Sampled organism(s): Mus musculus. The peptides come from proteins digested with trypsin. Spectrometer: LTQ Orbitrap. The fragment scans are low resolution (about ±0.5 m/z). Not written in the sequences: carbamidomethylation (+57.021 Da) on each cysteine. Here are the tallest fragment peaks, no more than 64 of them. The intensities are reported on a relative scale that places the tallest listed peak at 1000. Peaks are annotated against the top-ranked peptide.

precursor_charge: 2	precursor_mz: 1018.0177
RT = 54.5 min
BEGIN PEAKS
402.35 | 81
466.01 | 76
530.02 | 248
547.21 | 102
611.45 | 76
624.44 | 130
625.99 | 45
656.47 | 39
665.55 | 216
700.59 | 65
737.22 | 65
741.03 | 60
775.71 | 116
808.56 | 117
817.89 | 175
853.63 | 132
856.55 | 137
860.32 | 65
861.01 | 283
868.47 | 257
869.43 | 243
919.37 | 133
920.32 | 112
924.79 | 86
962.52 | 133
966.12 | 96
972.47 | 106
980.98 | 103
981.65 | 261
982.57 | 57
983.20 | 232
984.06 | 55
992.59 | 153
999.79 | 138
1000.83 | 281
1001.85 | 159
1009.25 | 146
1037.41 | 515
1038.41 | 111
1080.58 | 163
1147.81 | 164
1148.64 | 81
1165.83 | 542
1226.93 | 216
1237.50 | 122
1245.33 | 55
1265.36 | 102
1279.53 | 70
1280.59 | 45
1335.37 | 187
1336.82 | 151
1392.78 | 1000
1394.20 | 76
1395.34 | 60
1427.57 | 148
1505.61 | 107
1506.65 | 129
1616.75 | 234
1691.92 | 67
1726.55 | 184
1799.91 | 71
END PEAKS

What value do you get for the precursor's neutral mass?
2034.021 Da. Working: subtract the proton mass 1.00728 from the m/z, then multiply by 2.

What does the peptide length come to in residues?
18 residues.

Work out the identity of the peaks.
624.44: y5
737.22: y6 +L
1037.41: y9 +GQD
1165.83: y10 +Q
1335.37: y12 +GL
1392.78: y13 +G
1505.61: y14 +L
861.01: y16++ +SQ
924.79: y17++ +Q
530.02: b4
962.52: y8-H2O
1616.75: y15-NH3
808.56: y15-H2O++
625.99: b5-NH3
1009.25: precursor-H2O++

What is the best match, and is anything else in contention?
WQSQLGGLQGQDLSQVER[+6.0201] [very strong, 99%]

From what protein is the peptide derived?
Laminin subunit alpha-5 (Lama5, Q61001), residues 2662 to 2679.

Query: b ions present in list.
b4.

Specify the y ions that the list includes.
y5, y6, y9, y10, y12, y13, y14, y16 and y17.

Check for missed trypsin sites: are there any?
None were missed.